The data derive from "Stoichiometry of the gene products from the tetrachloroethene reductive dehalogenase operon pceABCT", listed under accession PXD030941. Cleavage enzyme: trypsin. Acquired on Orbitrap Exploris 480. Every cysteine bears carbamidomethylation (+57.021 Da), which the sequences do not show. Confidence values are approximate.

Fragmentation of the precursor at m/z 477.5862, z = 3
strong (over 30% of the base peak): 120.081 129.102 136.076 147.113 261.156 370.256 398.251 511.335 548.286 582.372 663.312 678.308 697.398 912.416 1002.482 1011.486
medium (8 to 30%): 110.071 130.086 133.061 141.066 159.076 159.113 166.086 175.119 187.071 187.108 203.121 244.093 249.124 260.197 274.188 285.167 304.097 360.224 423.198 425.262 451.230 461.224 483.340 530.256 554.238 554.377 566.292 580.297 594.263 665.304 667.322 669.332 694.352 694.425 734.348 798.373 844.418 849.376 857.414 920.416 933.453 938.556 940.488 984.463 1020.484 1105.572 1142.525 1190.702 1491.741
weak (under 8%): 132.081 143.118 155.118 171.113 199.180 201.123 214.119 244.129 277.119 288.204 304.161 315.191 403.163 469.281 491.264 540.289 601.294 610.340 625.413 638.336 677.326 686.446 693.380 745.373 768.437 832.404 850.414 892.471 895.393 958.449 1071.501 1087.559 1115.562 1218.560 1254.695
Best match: RQILADADGMVNK (0.99)
Modifications: none; Molecular formula: C59H103N19O20S; Backbone bonds with an ion: 11 of 12; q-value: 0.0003; Precursor neutral mass: 1429.737 Da
Fragment assignments: 129.102 is y1-H2O, 130.086 is y1-NH3, 147.113 is y1, 244.093 is internal-ADG, 244.129 is y2-NH3, 261.156 is y2, 285.167 is b2, 304.097 is internal-DGM, 360.224 is y3, 370.256 is a3, 398.251 is b3, 403.163 is internal-DGMV, 483.340 is a4, 491.264 is y4, 511.335 is b4, 548.286 is y5, 554.377 is a5, 582.372 is b5, 663.312 is y6, 697.398 is b6, 734.348 is y7, 768.437 is b7, 849.376 is y8, 920.416 is y9, 940.488 is b9
Probably mixed in: HADVMIVAGTCTR, charge 3, m/z 477.57; its peaks: 175.119 is y1, 423.198 is b4, 554.238 is b5, 594.263 is y5, 665.304 is y6, 667.322 is b6